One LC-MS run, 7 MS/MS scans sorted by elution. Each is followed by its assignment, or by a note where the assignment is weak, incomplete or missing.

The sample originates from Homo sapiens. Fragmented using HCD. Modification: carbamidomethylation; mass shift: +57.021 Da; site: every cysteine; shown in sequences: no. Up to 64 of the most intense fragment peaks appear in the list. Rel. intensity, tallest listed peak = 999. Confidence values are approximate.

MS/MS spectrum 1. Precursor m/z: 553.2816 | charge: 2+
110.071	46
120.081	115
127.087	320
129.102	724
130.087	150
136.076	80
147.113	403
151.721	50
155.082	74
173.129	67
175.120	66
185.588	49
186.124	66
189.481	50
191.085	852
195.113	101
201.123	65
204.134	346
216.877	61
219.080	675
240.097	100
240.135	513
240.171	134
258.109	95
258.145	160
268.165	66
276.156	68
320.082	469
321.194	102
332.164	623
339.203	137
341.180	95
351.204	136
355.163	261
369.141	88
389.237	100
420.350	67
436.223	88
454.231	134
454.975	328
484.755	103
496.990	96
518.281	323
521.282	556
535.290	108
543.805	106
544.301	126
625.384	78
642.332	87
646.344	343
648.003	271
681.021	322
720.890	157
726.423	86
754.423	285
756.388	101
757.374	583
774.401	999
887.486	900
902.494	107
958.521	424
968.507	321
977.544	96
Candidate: M[+15.9949]AIQQELEK
Match probability: 0.99
Error: +0.1 ppm | Share of listed intensity explained: 57% | Bond coverage: 8 of 8
Fragment assignments:
774.401  y6
887.486  y7
191.085  a2
129.102  y1-H2O
219.080  b2
332.164  b3
757.374  y6-NH3
521.282  parent-CH4SO++
958.521  y8
147.113  y1
646.344  y5
518.281  y4
258.145  y2-H2O
130.087  y1-NH3
756.388  y6-H2O
240.097  int QE-H2O
389.237  y3
258.109  int QE
155.082  b2-CH4SO
276.156  y2
268.165  b3-CH4SO

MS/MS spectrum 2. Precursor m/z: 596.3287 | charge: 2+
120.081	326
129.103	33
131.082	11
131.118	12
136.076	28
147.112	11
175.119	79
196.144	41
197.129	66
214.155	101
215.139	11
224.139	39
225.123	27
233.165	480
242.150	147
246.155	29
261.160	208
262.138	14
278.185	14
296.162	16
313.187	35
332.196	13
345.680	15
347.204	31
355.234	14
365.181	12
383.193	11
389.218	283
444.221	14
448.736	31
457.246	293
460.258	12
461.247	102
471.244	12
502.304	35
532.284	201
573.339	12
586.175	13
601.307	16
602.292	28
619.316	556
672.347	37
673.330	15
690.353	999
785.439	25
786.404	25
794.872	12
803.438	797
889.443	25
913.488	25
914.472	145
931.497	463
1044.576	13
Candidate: FLQLASANTAR
Match probability: 0.99
Error: +1.7 ppm | Share of listed intensity explained: 92% | Bond coverage: 10 of 10
Fragment assignments:
690.353  y7
803.438  y8
619.316  y6
233.165  a2
931.497  y9
120.081  immonium F
457.246  y9-H2O++
389.218  b3
261.160  b2
532.284  y5
242.150  int LQ
914.472  y9-NH3
461.247  y4
214.155  int LQ-CO
175.119  y1
672.347  y7-H2O
502.304  b4
313.187  int QLA
347.204  y3
246.155  y2
602.292  y6-NH3
913.488  y9-H2O
786.404  y8-NH3
601.307  y6-H2O
673.330  y7-NH3
345.680  y7++
444.221  y4-NH3
355.234  int LQL
1044.576  y10
573.339  b5

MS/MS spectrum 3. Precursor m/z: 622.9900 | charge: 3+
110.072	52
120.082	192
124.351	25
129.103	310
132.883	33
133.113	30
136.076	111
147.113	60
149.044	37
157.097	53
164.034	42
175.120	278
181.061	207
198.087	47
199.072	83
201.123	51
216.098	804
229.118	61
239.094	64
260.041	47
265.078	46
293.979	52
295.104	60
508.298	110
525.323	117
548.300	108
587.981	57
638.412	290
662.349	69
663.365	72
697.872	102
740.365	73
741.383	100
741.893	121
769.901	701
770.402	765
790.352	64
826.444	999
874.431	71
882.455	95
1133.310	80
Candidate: SQLGSAVEVNEDIPPRR
Match probability: 0.90
Error: -6.1 ppm | Share of listed intensity explained: 69% | Bond coverage: 9 of 16
Fragment assignments:
826.444  y15++
216.098  b2
770.402  y14++ M+1
769.901  y14++
638.412  y5
175.120  y1
525.323  y4
508.298  y4-NH3
548.300  y9++
697.872  y12++
741.383  y13++
199.072  b2-NH3
662.349  y11++
229.118  int VE
201.123  int VE-CO
198.087  b2-H2O

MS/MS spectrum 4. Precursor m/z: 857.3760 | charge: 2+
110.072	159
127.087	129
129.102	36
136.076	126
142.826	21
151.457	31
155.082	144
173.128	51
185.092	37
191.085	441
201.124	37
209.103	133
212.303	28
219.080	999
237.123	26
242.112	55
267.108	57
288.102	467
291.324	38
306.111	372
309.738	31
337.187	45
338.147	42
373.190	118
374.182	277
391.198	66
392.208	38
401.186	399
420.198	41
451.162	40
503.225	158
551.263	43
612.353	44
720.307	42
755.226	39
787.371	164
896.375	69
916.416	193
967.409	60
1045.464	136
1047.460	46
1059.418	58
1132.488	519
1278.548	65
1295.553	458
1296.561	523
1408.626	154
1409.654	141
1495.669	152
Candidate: M[+15.9949]ASIYSEEGNIEHAF
Match probability: 0.99
Error: +1.3 ppm | Share of listed intensity explained: 83% | Bond coverage: 10 of 14
Fragment assignments:
219.080  b2
1296.561  y11 M+1
1132.488  y10
288.102  b3-H2O
1295.553  y11
191.085  a2
401.186  b4-H2O
306.111  b3
374.182  y3
916.416  y8
787.371  y7
110.072  immonium H
503.225  y4
1408.626  y12
1495.669  y13
155.082  b2-CH4SO
1045.464  y9
209.103  int HA
136.076  immonium Y
267.108  int EH
242.112  b3-CH4SO
173.128  int SI-CO
338.147  int EHA
201.124  int SI
237.123  y2

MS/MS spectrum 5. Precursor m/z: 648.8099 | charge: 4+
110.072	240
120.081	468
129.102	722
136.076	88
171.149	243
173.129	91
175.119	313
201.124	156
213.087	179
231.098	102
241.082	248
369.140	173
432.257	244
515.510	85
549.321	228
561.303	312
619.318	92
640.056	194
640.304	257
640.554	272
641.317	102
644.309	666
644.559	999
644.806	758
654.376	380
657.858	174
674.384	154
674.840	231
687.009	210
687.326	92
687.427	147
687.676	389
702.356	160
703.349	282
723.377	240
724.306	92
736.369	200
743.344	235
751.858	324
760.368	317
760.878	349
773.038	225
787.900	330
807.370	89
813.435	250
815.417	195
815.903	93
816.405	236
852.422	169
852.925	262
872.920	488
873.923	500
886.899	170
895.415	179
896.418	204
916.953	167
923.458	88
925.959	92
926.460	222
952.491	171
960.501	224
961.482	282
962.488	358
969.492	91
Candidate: Q[+0.9840]EQFHAFEEMIRNQELEKER
Match probability: 0.80
Next best: QEQ[+0.9840]FHAFEEMIRNQELEKER 0.15
Positional isomers that this scan does not fully resolve.
Fragment assignments under the best match:
644.559  parent-NH3++++
644.806  parent-NH3++++ M+1
644.309  parent-H2O++++
120.081  immonium F
787.900  y12++
175.119  y1
561.303  y4
961.482  y15++
852.925  y13++ M+1
241.082  b2-H2O
432.257  y3
110.072  immonium H
723.377  y11++
687.009  y16+++
895.415  b14++
657.858  y10++
369.140  b3-H2O
886.899  b14-NH3++
852.422  y13++
916.953  y14-H2O++
674.384  y5
641.317  y15+++
231.098  a2
925.959  y14++
724.306  b6-H2O

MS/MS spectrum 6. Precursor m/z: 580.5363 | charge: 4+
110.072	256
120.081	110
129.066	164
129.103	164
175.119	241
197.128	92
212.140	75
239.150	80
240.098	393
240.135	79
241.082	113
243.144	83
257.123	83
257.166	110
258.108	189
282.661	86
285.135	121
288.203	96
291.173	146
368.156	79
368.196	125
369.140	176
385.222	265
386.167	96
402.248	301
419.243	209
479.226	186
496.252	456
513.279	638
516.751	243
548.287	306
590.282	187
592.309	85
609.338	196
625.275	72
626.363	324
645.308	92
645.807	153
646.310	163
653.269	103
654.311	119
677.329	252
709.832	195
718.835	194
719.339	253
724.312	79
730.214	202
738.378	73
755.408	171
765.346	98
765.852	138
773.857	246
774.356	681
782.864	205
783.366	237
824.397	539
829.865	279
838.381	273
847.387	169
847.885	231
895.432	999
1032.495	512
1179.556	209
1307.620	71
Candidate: KQQQLEQEQFHAFEEMIR
Match probability: 0.99
Error: +2.0 ppm | Share of listed intensity explained: 80% | Bond coverage: 15 of 17
Fragment assignments:
895.432  y7
774.356  y12-NH3++
513.279  b4
824.397  y6
1032.495  y8
496.252  b4-NH3
240.098  int EQ-H2O
626.363  b5
548.287  y4
838.381  y13-H2O++
385.222  b3
110.072  immonium H
719.339  y11++ M+1
677.329  y5
773.857  y12-H2O++
516.751  y8++
175.119  y1
783.366  y12++ M+1
847.885  y13++ M+1
1179.556  y9
419.243  y3
782.864  y12++
609.338  b5-NH3
709.832  y11-H2O++
718.835  y11++
258.108  int EQ
590.282  y9++
755.408  b6
847.387  y13++
646.310  y10-NH3++ M+1
645.807  y10-NH3++
368.196  b3-NH3
285.135  int FH
654.311  y10++
120.081  immonium F
386.167  int QEQ
288.203  y2
645.308  y10-H2O++
257.123  int QQ
239.150  b2-H2O
368.156  int QEQ-H2O
240.135  b2-NH3
738.378  b6-NH3
1307.620  y10

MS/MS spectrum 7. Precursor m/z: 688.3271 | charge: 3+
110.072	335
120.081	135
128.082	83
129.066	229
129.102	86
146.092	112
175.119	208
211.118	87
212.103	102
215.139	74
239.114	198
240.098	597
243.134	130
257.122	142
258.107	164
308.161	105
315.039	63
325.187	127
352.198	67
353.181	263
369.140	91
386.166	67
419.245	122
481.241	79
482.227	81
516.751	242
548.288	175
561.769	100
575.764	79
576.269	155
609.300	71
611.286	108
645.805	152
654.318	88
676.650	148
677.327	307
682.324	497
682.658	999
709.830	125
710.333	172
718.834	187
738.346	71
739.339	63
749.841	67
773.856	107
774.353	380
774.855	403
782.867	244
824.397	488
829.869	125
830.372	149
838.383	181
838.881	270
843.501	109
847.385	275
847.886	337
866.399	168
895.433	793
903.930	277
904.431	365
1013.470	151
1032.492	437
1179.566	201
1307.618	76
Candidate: QQLEQEQFHAFEEMIR
Match probability: 0.99
Error: +0.8 ppm | Share of listed intensity explained: 85% | Bond coverage: 13 of 15
Fragment assignments:
682.658  parent-NH3+++
895.433  y7
240.098  b2-NH3
682.324  parent-H2O+++
824.397  y6
1032.492  y8
774.855  y12-NH3++ M+1
774.353  y12-NH3++
904.431  y14++ M+1
847.886  y13++ M+1
110.072  immonium H
677.327  y5
903.930  y14++
847.385  y13++
838.881  y13-NH3++
353.181  b3-NH3
782.867  y12++
516.751  y8++
175.119  y1
1179.566  y9
239.114  b2-H2O
718.834  y11++
838.383  y13-H2O++
548.288  y4
710.333  y11-H2O++ M+1
866.399  b7-H2O
258.107  int EQ
645.805  y10-NH3++
1013.470  b8-H2O
257.122  b2
120.081  immonium F
243.134  int LE
709.830  y11-H2O++
419.245  y3
611.286  b10-H2O++
773.856  y12-H2O++
654.318  y10++
482.227  b4-NH3
575.764  b9-H2O++
481.241  b4-H2O
1307.618  y10
215.139  int LE-CO
738.346  b6-H2O
609.300  b5-H2O
386.166  int QEQ
749.841  b12-NH3++
352.198  b3-H2O